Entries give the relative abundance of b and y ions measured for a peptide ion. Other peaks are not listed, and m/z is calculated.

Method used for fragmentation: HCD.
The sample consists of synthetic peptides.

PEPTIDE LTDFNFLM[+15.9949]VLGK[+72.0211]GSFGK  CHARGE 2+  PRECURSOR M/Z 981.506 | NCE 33
147.113 = 8 <y1>
204.134 = 28 <y2>
215.139 = 16 <b2>
330.166 = 29 <b3>
351.203 = 23 <y3>
438.235 = 20 <y4>
495.256 = 65 <y5>
591.277 = 9 <b5>
695.372 = 25 <y6>
734.381 = 7 <b12^2+>
738.346 = 12 <b6>
752.394 = 100 <y7>
806.408 = 5 <b14^2+>
851.430 = 3 <b7>
865.478 = 66 <y8>
964.546 = 42 <y9>
998.465 = 3 <b8>
1097.534 = 3 <b9>
1111.582 = 36 <y10>
1224.666 = 29 <y11>
1267.639 = 1 <b11>
1371.734 = 14 <y12>
1485.777 = 10 <y13>
1747.872 = 2 <y15>

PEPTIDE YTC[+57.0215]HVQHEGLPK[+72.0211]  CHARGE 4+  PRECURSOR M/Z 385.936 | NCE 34
110.071 = 100 <y1^2+>
215.139 = 3 <y3^2+>
265.118 = 3 <b2>
327.178 = 1 <y8^3+>
372.865 = 2 <y9^3+>
376.701 = 6 <y6^2+>
490.264 = 2 <y8^2+>
558.793 = 6 <y9^2+>
615.335 = 11 <y5>
752.394 = 8 <y6>
880.452 = 4 <y7>
979.521 = 4 <y8>

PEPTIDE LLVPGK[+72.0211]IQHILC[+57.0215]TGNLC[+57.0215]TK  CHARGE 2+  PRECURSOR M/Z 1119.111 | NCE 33
147.113 = 15 <y1>
227.175 = 100 <b2>
248.160 = 21 <y2>
692.340 = 15 <y6>
1058.636 = 15 <b9>

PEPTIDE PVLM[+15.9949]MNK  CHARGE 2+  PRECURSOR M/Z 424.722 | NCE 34
147.113 = 100 <y1>
197.128 = 90 <b2>
261.156 = 22 <y2>
310.213 = 13 <b3>
392.196 = 9 <y3>
457.248 = 6 <b4>
539.232 = 17 <y4>
652.316 = 21 <y5>
751.384 = 15 <y6>

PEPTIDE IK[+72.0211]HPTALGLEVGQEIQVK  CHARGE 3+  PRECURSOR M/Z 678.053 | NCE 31
147.113 = 46 <y1>
244.166 = 4 <y4^2+>
246.181 = 23 <y2>
314.207 = 17 <b2>
325.187 = 8 <b5^2+>
360.706 = 7 <b6^2+>
374.240 = 24 <y3>
417.248 = 5 <b7^2+>
445.758 = 20 <b8^2+>
451.266 = 32 <b3>
487.324 = 17 <y4>
502.300 = 17 <b9^2+>
566.822 = 15 <b10^2+>
600.335 = 1 <y11^2+>
616.356 = 31 <b11^2+>
616.366 = 31 <y5>
649.367 = 8 <b5>
708.896 = 3 <b13^2+>
720.404 = 25 <b6>
744.425 = 9 <y6>
773.417 = 8 <b14^2+>
791.446 = 2 <y15^2+>
801.446 = 100 <y7>
833.488 = 21 <b7>
859.975 = 1 <y16^2+>
890.509 = 63 <b8>
900.515 = 38 <y8>
943.523 = 6 <b17^2+>
1003.594 = 19 <b9>
1029.557 = 23 <y9>
1132.636 = 34 <b10>
1199.663 = 1 <y11>
1288.726 = 2 <b12>
1312.747 = 1 <y12>

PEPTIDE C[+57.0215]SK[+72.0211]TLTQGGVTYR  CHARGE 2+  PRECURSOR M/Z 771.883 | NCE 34
175.119 = 21 <y1>
338.182 = 9 <y2>
439.230 = 16 <y3>
538.298 = 4 <y4>
595.320 = 11 <y5>
652.341 = 51 <y6>
780.400 = 45 <y7>
881.448 = 100 <y8>
994.532 = 67 <y9>
1095.579 = 92 <y10>
1295.695 = 20 <y11>
1382.727 = 3 <y12>

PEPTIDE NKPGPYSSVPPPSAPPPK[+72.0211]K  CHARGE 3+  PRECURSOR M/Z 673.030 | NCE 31
147.113 = 15 <y1>
243.145 = 13 <b2>
319.697 = 12 <y5^2+>
340.198 = 5 <b3>
347.229 = 1 <y2>
416.203 = 4 <b8^2+>
444.282 = 7 <y3>
447.258 = 21 <y8^2+>
465.738 = 1 <b9^2+>
495.785 = 80 <y9^2+>
514.264 = 26 <b10^2+>
541.334 = 22 <y4>
544.311 = 100 <y10^2+>
637.361 = 1 <y12^2+>
638.387 = 56 <y5>
654.833 = 2 <b13^2+>
709.424 = 9 <y6>
744.367 = 5 <b7>
796.456 = 8 <y7>
831.400 = 6 <b8>
893.509 = 40 <y8>
930.468 = 56 <b9>
990.562 = 39 <y9>
1027.521 = 13 <b10>
1087.615 = 22 <y10>
1124.573 = 2 <b11>
1379.695 = 1 <b14>

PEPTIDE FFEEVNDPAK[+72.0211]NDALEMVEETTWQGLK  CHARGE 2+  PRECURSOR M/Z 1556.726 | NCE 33
147.113 = 21 <y1>
295.144 = 100 <b2>
317.218 = 37 <y3>
424.187 = 72 <b3>
445.277 = 71 <y4>
553.229 = 65 <b4>
631.356 = 60 <y5>
652.298 = 24 <b5>
732.404 = 44 <y6>
833.452 = 46 <y7>
962.494 = 62 <y8>
1091.537 = 72 <y9>
1190.605 = 40 <y10>
1321.646 = 22 <y11>
1450.688 = 36 <y12>
1563.772 = 20 <y13>